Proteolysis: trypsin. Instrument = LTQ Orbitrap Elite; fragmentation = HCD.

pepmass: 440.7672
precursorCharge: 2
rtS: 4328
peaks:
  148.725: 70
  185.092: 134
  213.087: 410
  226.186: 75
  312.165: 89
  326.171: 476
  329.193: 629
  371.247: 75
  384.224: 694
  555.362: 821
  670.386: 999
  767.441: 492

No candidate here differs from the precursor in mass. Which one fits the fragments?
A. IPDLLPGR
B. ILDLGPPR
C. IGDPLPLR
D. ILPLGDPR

A fits best. b and y ion matches: 6 for A, 2 for B, 2 for C and 2 for D.

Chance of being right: 99%
Interpreted peaks:
internal-PD-CO	185.092
internal-PD	213.087
y3-NH3	312.165
b3	326.171
y3	329.193
y7^2	384.224
y5	555.362
y6	670.386
y7	767.441